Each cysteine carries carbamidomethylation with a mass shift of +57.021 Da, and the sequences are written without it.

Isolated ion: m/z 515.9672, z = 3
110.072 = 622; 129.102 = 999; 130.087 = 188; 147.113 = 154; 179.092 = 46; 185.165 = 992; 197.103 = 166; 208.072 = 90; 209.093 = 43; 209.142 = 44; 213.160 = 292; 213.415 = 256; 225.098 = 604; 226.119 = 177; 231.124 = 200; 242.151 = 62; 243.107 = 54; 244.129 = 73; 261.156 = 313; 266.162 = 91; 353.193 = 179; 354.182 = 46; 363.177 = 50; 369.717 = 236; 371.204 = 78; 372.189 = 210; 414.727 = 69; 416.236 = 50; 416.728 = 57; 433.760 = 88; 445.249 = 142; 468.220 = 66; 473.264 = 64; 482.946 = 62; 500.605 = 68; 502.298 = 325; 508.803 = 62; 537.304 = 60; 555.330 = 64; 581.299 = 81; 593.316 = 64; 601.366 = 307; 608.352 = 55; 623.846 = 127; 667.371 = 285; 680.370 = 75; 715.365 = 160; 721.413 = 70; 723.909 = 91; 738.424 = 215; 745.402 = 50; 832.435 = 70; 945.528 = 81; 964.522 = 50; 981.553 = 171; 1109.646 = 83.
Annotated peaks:
147.113 → y1
261.156 → y2
502.298 → y4
601.366 → y5
738.424 → y6
369.717 → y6(2+)
433.760 → y7(2+)
981.553 → y8
1109.646 → y9
555.330 → y9(2+)
623.846 → y10(2+)
416.236 → y10(3+)
667.371 → y11(2+)
445.249 → y11(3+)
723.909 → y12(2+)
482.946 → y12(3+)
213.160 → b2
680.370 → b6
945.528 → b8
473.264 → b8(2+)
129.102 → y1-H2O
130.087 → y1-NH3
244.129 → y2-NH3
371.204 → y3-H2O
372.189 → y3-NH3
964.522 → y8-NH3
185.165 → a2
197.103 → SH-CO internal
225.098 → SH internal
242.151 → LQ internal
243.107 → QN internal
266.162 → HK internal
353.193 → SHK internal
468.220 → SHKD internal
110.072 → imm. H
ID: VLSHKDKHVLQNK 0.99
Modified residues: none; Theoretical neutral mass: 1544.8787 Da; Precursor mass error: +0.7 ppm; Intensity explained: 81%; Organism: Dreissena polymorpha; Residues the ladder does not order: L10-Q11

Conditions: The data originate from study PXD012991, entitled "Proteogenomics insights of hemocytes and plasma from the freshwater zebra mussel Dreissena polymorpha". The sample originates from Dreissena polymorpha. Protease for the digest: trypsin. The mass spectrometer used for acquisition was Q Exactive.